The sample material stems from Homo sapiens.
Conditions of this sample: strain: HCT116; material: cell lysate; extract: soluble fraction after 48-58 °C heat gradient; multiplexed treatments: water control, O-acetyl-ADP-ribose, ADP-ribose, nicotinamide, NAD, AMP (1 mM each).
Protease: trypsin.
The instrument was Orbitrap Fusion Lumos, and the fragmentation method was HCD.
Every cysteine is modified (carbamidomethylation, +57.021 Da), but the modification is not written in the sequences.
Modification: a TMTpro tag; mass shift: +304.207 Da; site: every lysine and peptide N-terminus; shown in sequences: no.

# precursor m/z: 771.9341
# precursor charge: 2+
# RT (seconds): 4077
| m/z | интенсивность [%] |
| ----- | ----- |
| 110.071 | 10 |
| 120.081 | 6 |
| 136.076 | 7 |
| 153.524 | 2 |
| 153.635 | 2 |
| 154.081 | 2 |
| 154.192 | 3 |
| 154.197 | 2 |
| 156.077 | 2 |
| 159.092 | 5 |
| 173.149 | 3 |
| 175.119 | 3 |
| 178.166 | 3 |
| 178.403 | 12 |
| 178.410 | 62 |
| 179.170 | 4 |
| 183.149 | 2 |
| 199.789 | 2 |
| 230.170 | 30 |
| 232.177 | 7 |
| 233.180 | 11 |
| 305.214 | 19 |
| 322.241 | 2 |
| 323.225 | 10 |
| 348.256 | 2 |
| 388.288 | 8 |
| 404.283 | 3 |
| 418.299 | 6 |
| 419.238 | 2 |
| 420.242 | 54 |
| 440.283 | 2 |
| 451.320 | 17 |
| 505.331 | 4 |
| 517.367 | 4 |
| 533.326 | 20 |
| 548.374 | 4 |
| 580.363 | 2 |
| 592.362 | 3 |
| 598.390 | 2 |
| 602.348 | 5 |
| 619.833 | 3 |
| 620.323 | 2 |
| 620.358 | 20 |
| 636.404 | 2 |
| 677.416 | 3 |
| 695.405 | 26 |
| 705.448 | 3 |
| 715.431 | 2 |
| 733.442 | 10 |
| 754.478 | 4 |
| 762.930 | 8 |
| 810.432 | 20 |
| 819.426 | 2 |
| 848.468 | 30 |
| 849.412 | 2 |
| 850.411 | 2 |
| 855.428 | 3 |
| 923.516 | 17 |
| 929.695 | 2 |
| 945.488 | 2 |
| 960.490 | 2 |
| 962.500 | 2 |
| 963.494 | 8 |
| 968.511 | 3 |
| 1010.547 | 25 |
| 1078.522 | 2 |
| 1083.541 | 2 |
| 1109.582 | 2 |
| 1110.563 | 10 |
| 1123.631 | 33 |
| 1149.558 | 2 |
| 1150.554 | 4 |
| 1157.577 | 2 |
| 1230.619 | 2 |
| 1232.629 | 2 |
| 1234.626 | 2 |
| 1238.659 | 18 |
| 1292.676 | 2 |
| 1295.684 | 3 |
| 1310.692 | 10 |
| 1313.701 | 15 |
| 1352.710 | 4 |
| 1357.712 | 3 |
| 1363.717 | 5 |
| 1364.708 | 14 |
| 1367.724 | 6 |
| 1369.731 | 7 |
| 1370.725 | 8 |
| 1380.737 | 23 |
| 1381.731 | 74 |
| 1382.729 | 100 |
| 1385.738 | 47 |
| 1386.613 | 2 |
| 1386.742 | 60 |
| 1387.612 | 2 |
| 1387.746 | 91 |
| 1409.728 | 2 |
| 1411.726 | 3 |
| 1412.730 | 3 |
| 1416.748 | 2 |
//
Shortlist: {"DLSLDD[-18.0106]FK": 0.85, "something unlisted": 0.15}
Modifications: dehydration on D6
Molecular formula: C58[13C]14H113N11[15N]4O21
Calculated mass: 1541.8587 Da
Intensity explained: 29%
Cleavages seen: 7 of 7
Organism: Homo sapiens
Precursor neutral mass: 1541.854 Da
Order not shown by the fragments: none
Identified fragments:
- 120.081: F immonium
- 305.214: whole tag
- 420.242: b1
- 451.320: y1
- 505.331: a2
- 533.326: b2
- 592.362: a3
- 598.390: y2
- 602.348: b3-H2O
- 620.358: b3
- 695.405: y3
- 705.448: a4
- 715.431: b4-H2O
- 733.442: b4
- 762.930: p-H2O²⁺
- 810.432: y4
- 848.468: b5
- 923.516: y5
- 945.488: b6
- 1010.547: y6
- 1123.631: y7